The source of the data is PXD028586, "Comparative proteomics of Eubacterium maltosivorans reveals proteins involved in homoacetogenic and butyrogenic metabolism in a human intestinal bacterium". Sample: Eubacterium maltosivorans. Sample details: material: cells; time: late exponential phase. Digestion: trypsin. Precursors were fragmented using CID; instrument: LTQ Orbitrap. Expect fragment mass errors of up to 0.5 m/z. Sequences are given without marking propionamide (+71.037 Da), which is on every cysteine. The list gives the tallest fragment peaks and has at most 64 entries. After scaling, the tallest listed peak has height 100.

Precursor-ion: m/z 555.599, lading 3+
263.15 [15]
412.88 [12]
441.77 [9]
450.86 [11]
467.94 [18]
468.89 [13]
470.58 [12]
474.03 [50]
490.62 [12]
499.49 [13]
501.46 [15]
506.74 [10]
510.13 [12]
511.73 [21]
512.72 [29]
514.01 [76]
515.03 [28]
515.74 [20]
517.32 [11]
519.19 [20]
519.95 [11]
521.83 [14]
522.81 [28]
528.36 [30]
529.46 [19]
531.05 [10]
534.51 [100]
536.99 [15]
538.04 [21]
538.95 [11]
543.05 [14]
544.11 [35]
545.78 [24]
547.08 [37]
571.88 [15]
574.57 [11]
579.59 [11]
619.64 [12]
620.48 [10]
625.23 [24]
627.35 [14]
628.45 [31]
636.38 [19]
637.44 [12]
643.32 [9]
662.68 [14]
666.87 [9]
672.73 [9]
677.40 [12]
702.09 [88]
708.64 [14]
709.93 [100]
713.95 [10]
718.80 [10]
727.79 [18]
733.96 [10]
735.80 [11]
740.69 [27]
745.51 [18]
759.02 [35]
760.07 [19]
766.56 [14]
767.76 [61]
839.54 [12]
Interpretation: M(+15.99)DFNLSKEHQMLR [0.75]; alternatively MDFNLSKEHQM(+15.99)LR [0.15]
These differ only in where the modification sits.
Taxon: Eubacterium maltosivorans; Precursor neutral mass: 1663.775 Da
Fragment assignments under the best match: 702.09 (y11++); 547.08 (y4); 628.45 (y10++); 263.15 (b2)